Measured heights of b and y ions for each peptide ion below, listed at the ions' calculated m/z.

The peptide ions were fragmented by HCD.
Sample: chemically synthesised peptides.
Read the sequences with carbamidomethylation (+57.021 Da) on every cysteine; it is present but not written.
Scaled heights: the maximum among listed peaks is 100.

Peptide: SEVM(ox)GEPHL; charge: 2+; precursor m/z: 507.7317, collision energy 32
132.102 7 y1
217.082 85 b2
269.161 16 y2
316.150 17 b3
350.160 11 y6²⁺
366.214 100 y3
399.694 20 y7²⁺
463.186 3 b4
495.256 3 y4
520.207 1 b5
552.278 50 y5
649.250 1 b6
699.313 57 y6
798.381 25 y7
927.424 1 y8

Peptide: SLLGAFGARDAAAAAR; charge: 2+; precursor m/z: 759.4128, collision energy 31
175.119 100 y1
201.123 43 b2
246.156 13 y2
314.207 9 b3
317.193 5 y3
371.229 4 b4
388.230 10 y4
442.266 9 b5
465.249 4 y10²⁺
530.305 94 y6
538.783 10 y11²⁺
565.801 9 b12²⁺
574.302 3 y12²⁺
601.320 5 b13²⁺
602.813 10 y13²⁺
645.331 19 y7
659.355 11 y14²⁺
873.494 60 b9
988.521 70 b10
1130.595 19 b12
1201.632 14 b13
1272.670 18 b14
1343.707 36 b15

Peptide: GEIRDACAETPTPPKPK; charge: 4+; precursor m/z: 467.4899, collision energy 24
147.113 3 y1
187.071 32 b2
228.632 2 b4²⁺
244.166 9 y2
283.687 31 y5²⁺
286.145 1 b5²⁺
300.155 3 b3
321.664 9 b6²⁺
334.211 2 y6²⁺
355.869 2 y10³⁺
372.261 2 y3
382.737 49 y7²⁺
401.679 19 b7²⁺
409.213 5 y11³⁺
433.261 40 y8²⁺
437.198 9 b8²⁺
456.257 6 b4
469.313 22 y4
497.782 14 y9²⁺
501.719 11 b9²⁺
523.268 9 y14³⁺
533.301 37 y10²⁺
552.243 25 b10²⁺
560.963 40 y15³⁺
566.366 100 y5
571.283 6 b5
603.977 1 y16³⁺
613.316 14 y11²⁺
642.321 25 b6
648.834 2 y12²⁺
651.293 4 b12²⁺
667.414 7 y6
764.466 34 y7
802.351 13 b7
865.514 5 y8
873.388 8 b8
1002.431 5 b9
1103.479 6 b10

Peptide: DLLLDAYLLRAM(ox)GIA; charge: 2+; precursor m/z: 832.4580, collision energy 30
203.139 3 y2
229.118 97 b2
260.160 3 y3
342.202 100 b3
407.196 3 y4
455.286 12 b4
478.233 3 y5
634.334 34 y6
641.350 13 b6
747.418 32 y7
804.414 12 b7
860.502 30 y8
917.498 7 b8
1023.566 33 y9
1094.603 24 y10
1186.683 17 b10
1209.630 58 y11
1257.720 7 b11
1322.714 25 y12
1404.755 5 b12
1435.798 2 y13
1461.777 6 b13